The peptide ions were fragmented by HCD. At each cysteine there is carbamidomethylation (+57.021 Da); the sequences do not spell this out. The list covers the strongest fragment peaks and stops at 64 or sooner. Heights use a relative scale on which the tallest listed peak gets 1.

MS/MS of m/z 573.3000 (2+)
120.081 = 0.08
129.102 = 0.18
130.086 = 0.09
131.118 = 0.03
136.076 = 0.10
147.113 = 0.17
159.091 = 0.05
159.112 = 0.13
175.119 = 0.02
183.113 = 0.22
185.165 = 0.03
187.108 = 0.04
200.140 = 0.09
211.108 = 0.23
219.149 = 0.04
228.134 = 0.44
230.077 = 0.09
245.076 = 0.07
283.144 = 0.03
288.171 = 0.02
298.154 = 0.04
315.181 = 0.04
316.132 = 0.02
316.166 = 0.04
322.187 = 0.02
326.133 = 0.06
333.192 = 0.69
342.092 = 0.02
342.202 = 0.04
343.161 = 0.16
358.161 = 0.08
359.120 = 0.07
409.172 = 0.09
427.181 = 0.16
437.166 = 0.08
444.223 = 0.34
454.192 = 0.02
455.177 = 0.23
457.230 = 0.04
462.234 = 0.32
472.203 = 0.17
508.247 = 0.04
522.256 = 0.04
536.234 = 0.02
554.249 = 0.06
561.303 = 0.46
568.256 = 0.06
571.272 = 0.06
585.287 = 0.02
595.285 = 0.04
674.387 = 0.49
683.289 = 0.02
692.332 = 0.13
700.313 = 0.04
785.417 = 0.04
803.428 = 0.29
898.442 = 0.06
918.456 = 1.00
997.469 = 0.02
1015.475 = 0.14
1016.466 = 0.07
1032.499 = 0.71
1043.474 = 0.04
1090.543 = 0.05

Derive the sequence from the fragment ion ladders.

The precursor ion at m/z 573.3000 carries charge 2+, so its neutral mass is 1144.585 Da.

y series, read from the C-terminus, beginning at water plus a proton (19.018):
y1 147.113: +128.095 = K
y2 333.192: +186.079 = W
y3 462.234: +129.042 = E
y4 561.303: +99.069 = V
y5 674.387: +113.084 = L/I
y6 803.428: +129.041 = E
y7 918.456: +115.028 = D
y8 1032.499: +114.043 = N
Interval from the last y ion to the full peptide (MH+): 113.09 = L/I

b ions read from the N-terminal end; the starting point is a proton (1.007):
b2 228.134: +227.127 = a gap consistent with A + R, or L/I + N, or Q + V
b3 343.161: +115.027 = D
b4 472.203: +129.042 = E
b5 585.287: +113.084 = L/I

The matched sequence, INDELVEWK, has a theoretical mass of 1144.576 Da. Caveat: nothing in these steps tells L from I.

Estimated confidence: 0.90
Interpreted peaks: y7 = 918.456, y8 = 1032.499, y2 = 333.192, y5 = 674.387, y4 = 561.303, b2 = 228.134, y3-H2O = 444.223, y3 = 462.234, y6 = 803.428, b4-NH3 = 455.177, b2-NH3 = 211.108, y1-H2O = 129.102, b4 = 472.203, y1 = 147.113, b3 = 343.161, y8-NH3 = 1015.475, y1-NH3 = 130.086, a2 = 200.140, internal ND = 230.077, internal DEL = 358.161, internal DE = 245.076, internal NDE = 359.120, b3-NH3 = 326.133, b5-NH3 = 568.256, immonium W = 159.091, internal DELV = 457.230, y6-H2O = 785.417, y2-NH3 = 316.166, internal ELV = 342.202, y2-H2O = 315.181, internal EW = 316.132, b5 = 585.287, b4-H2O = 454.192